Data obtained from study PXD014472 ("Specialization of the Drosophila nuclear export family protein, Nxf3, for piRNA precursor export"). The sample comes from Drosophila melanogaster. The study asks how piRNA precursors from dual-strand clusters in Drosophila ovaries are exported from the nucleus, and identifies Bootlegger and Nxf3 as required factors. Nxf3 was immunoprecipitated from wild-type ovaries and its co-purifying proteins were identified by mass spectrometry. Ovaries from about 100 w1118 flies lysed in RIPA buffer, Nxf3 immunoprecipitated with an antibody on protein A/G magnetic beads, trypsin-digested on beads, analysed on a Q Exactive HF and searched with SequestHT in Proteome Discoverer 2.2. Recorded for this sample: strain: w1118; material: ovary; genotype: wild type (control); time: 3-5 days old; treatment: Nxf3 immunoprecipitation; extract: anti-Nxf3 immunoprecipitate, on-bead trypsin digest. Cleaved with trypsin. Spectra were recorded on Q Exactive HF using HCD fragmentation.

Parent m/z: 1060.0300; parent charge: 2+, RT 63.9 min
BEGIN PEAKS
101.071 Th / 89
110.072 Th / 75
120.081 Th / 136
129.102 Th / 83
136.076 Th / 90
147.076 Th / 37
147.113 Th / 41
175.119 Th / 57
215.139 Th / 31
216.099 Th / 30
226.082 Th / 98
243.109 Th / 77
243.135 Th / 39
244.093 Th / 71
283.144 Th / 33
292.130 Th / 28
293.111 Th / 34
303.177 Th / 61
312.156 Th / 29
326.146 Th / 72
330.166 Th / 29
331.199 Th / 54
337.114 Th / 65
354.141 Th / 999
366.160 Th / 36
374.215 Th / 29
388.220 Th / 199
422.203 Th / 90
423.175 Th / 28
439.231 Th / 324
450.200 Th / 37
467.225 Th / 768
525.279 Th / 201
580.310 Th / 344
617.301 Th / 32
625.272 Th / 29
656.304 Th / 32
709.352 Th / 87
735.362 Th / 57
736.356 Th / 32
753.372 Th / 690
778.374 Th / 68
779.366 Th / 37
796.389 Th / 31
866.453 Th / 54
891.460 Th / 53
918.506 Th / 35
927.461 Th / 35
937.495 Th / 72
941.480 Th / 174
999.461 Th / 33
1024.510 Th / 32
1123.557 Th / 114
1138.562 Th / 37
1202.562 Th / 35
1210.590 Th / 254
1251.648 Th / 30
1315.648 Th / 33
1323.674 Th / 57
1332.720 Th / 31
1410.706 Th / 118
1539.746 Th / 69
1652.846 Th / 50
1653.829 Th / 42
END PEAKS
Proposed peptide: (pyro)-QNQILESISGEAIPMHGPSK
ID confidence: 0.99
Mods: cyclisation to pyroglutamate on the N-terminus
Elemental formula: C91H147N25O31S
Theoretical neutral mass: 2118.0416 Da
Precursor error: +1.8 ppm
Cleavages seen: 15 of 19
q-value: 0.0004
From protein: Protein cup (cup, Q9VMA3)
Protein's organism: Drosophila melanogaster
Residues whose order the peaks leave open: Q1-N2, G10-E11, P14-M15, P18-S19
Peak assignments:
  354.14 b3
  467.23 b4
  753.37 y7
  580.31 b5
  439.23 a4
  1210.59 y12
  525.28 y5
  388.22 y4
  1410.71 y14
  1123.56 y11
  226.08 b2
  101.07 Q immonium
  709.35 b6
  129.10 y1-H2O
  243.11 int NQ
  110.07 H immonium
  937.50 y9
  326.15 a3
  1539.75 y15
  778.37 b7-H2O
  337.11 b3-NH3
  1323.67 y13
  735.36 y7-H2O
  331.20 y3
  866.45 y8
  891.46 b8-H2O
  1652.85 y16
  147.11 y1
  243.14 int LE
  450.20 b4-NH3
  366.16 int PMH
  796.39 b7
  215.14 int LE-CO
  330.17 int LES
  312.16 int LES-H2O